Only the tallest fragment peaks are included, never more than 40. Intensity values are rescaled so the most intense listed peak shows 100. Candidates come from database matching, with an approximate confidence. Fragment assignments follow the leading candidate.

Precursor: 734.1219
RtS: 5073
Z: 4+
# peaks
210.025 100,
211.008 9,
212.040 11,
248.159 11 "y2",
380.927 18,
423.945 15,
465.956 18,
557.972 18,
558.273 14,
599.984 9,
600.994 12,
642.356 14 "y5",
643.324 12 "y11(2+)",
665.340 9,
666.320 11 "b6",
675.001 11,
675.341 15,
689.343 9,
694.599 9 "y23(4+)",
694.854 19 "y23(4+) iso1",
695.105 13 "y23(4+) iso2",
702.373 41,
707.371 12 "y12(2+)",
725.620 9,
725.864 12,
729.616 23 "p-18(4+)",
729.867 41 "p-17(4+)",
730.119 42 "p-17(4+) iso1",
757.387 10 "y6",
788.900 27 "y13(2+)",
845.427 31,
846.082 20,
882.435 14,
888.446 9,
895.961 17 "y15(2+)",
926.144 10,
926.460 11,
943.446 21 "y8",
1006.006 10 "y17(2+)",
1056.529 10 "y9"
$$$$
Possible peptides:
- SALQHEKEGYTIYKTQLGEDHEKTK (prob. 0.99)
Molecular formula: C128H201N35O44 | Mass error: +0.6 ppm | Intensity explained: 42% | Cleavages seen: 12 of 24 | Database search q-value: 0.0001 | Order not shown by the fragments: S1-A2, L3-E6, K7-E8, G9-Y10, T11-I12, T15-Q16, G18-E19, H21-K23, T24-K25

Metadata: The study's record names Homo sapiens and Mus musculus. Digest: trypsin. Mass spectrometer: Q Exactive.